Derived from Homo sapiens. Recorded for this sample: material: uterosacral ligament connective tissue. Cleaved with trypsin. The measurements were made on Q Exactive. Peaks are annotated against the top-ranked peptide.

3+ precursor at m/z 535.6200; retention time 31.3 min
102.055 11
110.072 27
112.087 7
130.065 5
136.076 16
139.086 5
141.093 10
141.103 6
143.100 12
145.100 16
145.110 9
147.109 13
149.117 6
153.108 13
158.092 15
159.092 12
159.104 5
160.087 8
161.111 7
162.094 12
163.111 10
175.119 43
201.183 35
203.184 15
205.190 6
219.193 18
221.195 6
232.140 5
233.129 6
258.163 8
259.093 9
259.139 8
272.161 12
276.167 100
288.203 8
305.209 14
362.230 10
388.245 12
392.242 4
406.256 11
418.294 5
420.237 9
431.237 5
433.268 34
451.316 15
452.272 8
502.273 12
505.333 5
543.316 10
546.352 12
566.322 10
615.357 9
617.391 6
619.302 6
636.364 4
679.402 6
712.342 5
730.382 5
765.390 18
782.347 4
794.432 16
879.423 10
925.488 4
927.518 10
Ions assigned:
102.055	E immonium
112.087	R-NH3 immonium
158.092	y1-NH3
175.119	y1
431.237	y3
433.268	b1
502.273	y4
546.352	b2
615.357	y5
617.391	b3
730.382	y6
Top candidate: (itraq8)-QLAEEDLAQQR (confidence 99%)
Mods: an iTRAQ 8-plex tag on the N-terminus; Precursor error: -5.7 ppm; Intensity explained: 20%; Backbone bonds with an ion: 8 of 10; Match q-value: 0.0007; Taxon: Homo sapiens; Measured neutral mass: 1603.838 Da